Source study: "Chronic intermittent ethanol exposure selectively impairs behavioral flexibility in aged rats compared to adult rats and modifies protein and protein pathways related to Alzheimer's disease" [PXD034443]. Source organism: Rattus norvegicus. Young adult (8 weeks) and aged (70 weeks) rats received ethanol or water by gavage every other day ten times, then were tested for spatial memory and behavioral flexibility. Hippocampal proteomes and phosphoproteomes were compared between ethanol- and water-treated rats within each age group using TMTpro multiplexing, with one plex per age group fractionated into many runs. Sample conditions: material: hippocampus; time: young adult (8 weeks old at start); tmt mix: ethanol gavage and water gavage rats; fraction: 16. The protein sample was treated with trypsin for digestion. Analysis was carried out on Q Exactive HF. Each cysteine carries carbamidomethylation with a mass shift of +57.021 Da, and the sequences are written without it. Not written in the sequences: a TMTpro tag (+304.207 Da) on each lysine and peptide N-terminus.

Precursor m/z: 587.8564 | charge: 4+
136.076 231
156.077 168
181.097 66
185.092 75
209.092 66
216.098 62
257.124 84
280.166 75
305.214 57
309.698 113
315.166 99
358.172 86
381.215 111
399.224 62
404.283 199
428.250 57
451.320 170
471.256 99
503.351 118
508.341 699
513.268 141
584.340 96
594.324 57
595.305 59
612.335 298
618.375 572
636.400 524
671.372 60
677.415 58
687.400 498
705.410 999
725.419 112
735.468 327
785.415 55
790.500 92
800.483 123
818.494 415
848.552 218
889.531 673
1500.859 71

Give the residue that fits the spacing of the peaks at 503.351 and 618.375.
That is a gap of 115.024, so it matches aspartate (D) (residue mass 115.027).

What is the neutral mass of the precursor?
2347.396 Da, found by subtracting 1.00728 from the m/z and multiplying the difference by 4.

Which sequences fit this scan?
VVDSLAPSITNVLVQGK
Conf.: confident

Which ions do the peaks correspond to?
185.09 → int PS
216.10 → int TN
305.21 → cleaved tag
315.17 → int TNV
399.22 → int PSIT
404.28 → b1+
428.25 → int ITNV
451.32 → y1+
503.35 → b2+
508.34 → y2+
513.27 → int PSITN
612.34 → int PSITNV
618.38 → b3+
636.40 → y3+
677.42 → a4+
687.40 → b4-H2O+
705.41 → b4+
735.47 → y4+
790.50 → a5+
800.48 → b5-H2O+
818.49 → b5+
848.55 → y5+
889.53 → b6+
1500.86 → b12+